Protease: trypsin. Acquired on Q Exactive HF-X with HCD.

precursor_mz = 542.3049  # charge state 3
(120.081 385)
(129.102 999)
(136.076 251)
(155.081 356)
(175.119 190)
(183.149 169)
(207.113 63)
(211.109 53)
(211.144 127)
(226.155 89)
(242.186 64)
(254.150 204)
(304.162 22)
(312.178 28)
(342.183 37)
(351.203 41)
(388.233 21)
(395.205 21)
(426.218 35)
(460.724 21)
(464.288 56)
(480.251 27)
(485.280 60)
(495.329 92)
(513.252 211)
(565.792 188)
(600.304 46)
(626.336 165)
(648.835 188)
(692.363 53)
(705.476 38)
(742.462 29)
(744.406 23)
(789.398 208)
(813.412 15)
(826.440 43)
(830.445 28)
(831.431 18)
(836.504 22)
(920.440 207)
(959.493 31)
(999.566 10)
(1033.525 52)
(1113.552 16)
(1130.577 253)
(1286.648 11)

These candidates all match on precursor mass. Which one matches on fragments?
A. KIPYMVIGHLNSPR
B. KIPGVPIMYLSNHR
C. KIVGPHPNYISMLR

B, peptide KIPGVPIMYLSNHR. Matching b and y ions: 4 for A, 17 for B and 6 for C.

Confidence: 99%
What each peak is:
* 155.081 = internal PG
* 1130.577 = y9
* 136.076 = imm Y
* 513.252 = y4
* 789.398 = y6
* 920.440 = y7
* 254.150 = internal PGV
* 175.119 = y1
* 565.792 = y9^2
* 183.149 = internal IP-CO
* 626.336 = y5
* 211.144 = internal IP
* 495.329 = b5
* 242.186 = b2
* 464.288 = internal PGVPI
* 692.363 = y12^2
* 1033.525 = y8
* 351.203 = internal PGVP
* 342.183 = internal PIM
* 426.218 = y3
* 312.178 = y2
* 836.504 = b8
* 460.724 = y7^2
* 395.205 = y6^2
* 1113.552 = y9-NH3
* 999.566 = b9